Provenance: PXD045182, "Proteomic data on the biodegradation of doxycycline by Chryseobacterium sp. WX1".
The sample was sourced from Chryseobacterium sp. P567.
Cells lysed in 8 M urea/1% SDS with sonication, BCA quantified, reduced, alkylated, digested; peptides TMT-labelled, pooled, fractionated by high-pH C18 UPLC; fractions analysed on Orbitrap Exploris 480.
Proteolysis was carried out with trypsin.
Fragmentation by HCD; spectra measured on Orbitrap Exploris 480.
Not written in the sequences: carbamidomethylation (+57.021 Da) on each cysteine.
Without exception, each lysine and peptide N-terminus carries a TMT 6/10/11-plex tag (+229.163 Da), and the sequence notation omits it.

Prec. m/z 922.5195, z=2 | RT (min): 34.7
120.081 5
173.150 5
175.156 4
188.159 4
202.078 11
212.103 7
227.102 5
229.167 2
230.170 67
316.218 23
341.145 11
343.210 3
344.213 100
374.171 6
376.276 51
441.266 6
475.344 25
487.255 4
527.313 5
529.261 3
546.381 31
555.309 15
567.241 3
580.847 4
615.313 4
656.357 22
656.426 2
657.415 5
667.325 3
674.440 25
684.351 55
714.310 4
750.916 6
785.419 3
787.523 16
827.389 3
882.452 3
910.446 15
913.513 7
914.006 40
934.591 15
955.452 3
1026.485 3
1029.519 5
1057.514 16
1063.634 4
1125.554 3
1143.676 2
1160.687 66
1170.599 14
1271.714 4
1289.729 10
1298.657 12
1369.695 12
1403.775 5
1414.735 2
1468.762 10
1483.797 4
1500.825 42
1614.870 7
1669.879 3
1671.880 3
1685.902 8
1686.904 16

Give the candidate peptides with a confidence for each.
NPNEPEFLQAVK [0.99]

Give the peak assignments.
120.08 F immonium | 212.10 internal PN | 227.10 internal EP | 230.17 whole tag | 316.22 a1 | 341.15 internal PNE | 344.21 b1 | 374.17 internal PEF | 376.28 y1 | 441.27 b2 | 475.34 y2 | 487.26 internal PEFL | 527.31 a3 | 546.38 y3 | 555.31 b3 | 567.24 internal PNEPE | 580.85 y8(2+) | 615.31 internal PEFLQ | 656.36 a4 | 656.43 y4-H2O | 657.42 y4-NH3 | 667.33 b4-NH3 | 674.44 y4 | 684.35 b4 | 714.31 internal PNEPEF | 750.92 y11(2+) | 787.52 y5 | 882.45 a6 | 910.45 b6 | 913.51 prec-H2O(2+) | 914.01 prec-NH3(2+) | 934.59 y6 | 1029.52 a7 | 1057.51 b7 | 1063.63 y7 | 1160.69 y8 | 1170.60 b8 | 1271.71 y9-H2O | 1289.73 y9 | 1298.66 b9 | 1369.70 b10 | 1403.78 y10 | 1468.76 b11 | 1483.80 y11-NH3 | 1500.83 y11

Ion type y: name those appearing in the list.
y1, y2, y3, y4, y5, y6, y7, y8, y9, y10 and y11.

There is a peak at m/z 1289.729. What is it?
The ion at m/z 1289.729 is y9, corresponding to the last 9 residues (EPEFLQAVK), charge 1+.

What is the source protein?
Glutamate dehydrogenase (EG352_15625, A0A1Z3W798, Chryseobacterium indologenes), residues 21 to 32 (not unique: other genes encoding it, 3).